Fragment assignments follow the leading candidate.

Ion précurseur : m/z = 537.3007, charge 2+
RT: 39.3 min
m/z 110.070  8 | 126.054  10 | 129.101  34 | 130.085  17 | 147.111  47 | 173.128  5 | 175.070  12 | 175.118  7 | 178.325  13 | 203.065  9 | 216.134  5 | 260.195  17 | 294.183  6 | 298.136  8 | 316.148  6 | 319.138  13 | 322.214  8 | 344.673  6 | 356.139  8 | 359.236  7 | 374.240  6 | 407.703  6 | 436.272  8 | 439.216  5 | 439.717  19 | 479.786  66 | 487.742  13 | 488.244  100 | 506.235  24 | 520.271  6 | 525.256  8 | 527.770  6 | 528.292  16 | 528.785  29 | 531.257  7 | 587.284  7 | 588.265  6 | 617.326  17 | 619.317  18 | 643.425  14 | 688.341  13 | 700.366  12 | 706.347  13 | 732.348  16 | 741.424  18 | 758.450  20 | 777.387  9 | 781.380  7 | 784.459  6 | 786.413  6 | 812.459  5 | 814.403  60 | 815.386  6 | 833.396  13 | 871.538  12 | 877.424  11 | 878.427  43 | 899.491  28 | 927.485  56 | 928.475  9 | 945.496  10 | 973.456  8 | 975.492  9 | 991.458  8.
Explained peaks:
129.10: y1-18
130.09: y1-17
147.11: y1
175.07: a2
203.07: b2
260.20: y2
298.14: b3-18
316.15: b3
322.21: y5^2
374.24: y3
407.70: b7^2
436.27: y7^2
479.79: y8^2
528.29: p-18^2
528.79: p-17^2
587.28: b5
643.43: y5
700.37: b6
741.42: y6-17
758.45: y6
786.41: a7
814.40: b7
871.54: y7
899.49: a8
927.49: b8
ID: DSIDRLNLK - 99%
PTMs: none
Elemental formula: C45H80N14O16
Monoisotopic mass: 1072.5877 Da
Precursor mass error: -0.8 ppm
Backbone bonds with an ion: 8 of 8
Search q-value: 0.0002
Observed mass: 1072.587 Da

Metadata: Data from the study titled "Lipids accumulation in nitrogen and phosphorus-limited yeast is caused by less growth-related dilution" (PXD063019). Species in the dataset: Yarrowia lipolytica and Rhodotorula toruloides. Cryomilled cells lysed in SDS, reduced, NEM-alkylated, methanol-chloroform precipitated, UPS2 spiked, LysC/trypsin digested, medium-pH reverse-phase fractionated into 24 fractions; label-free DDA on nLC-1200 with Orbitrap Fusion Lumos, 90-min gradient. Sample details: strain: IFO0880; material: cells; method: label-free data-dependent acquisition, Orbitrap Fusion Lumos. The protease here was trypsin. Precursors were fragmented using HCD.